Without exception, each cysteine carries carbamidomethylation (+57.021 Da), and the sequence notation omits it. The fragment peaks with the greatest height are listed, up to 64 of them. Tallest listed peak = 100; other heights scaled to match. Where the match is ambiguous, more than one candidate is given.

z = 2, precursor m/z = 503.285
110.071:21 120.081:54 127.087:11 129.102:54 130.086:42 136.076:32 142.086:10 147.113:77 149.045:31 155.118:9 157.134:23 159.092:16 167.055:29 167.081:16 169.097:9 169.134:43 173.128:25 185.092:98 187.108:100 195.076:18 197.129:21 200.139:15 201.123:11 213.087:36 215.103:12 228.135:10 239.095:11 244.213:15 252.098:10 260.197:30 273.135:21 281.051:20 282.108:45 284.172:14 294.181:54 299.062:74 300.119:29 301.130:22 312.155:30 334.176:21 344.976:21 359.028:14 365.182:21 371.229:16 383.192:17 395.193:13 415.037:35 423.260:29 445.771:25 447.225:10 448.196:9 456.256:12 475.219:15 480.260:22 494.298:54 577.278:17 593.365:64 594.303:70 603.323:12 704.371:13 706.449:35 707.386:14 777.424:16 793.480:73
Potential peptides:
  DPSLVAYLK, almost certain, 99%
Calculated monoisotopic mass: 1004.5542 Da
Intensity explained: 43%
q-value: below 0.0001
Peaks accounted for:
m/z 129.10: y1-H2O+
m/z 130.09: y1-NH3+
m/z 136.08: imm. Y
m/z 147.11: y1+
m/z 185.09: a2+
m/z 195.08: b2-H2O+
m/z 213.09: b2+
m/z 260.20: y2+
m/z 282.11: b3-H2O+
m/z 300.12: b3+
m/z 334.18: int. VAY
m/z 371.23: int. SLVA
m/z 395.19: b4-H2O+
m/z 423.26: y3+
m/z 445.77: y8++
m/z 494.30: y4+
m/z 593.37: y5+
m/z 706.45: y6+
m/z 793.48: y7+
Probably co-isolated: DVPVDYLTFTAHK [z=3] - b2+ 215.10, y2+ 284.17, b3+ 312.16, y4+ 456.26, y5+ 603.32, y6+ 704.37

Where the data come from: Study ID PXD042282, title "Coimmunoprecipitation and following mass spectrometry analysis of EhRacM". The specimen is from Entamoeba histolytica HM-1:IMSS. Sample conditions: strain: HM-1:IMSS; material: trophozoites; genotype: HA-EhRacM overexpression; treatment: DSP crosslinking; medium: BIS medium; extract: anti-HA co-immunoprecipitation eluate. Digested with trypsin. The mass spectrometer was Orbitrap Fusion Lumos.